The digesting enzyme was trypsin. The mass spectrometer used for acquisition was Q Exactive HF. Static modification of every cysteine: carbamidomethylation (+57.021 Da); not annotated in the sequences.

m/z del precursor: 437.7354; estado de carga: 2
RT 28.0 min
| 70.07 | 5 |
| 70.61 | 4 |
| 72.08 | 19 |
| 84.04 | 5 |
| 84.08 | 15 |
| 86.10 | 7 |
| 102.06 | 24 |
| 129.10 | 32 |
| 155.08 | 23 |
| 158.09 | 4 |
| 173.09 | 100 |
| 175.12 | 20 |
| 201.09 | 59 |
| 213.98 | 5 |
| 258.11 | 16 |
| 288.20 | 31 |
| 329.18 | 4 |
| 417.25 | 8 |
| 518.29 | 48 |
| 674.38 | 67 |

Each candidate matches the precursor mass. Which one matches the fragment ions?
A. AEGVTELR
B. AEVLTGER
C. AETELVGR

A - AEGVTELR. For the b and y ions, the match counts are 7 for A, 3 for B and 3 for C.

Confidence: firm
Interpreted peaks: 175.12 y1, 288.20 y2, 417.25 y3, 518.29 y4, 674.38 y6, 201.09 b2, 258.11 b3, 158.09 y1-17, 329.18 y6-17(2+), 173.09 a2, 72.08 immonium V, 84.04 immonium E-18, 86.10 immonium L/I, 102.06 immonium E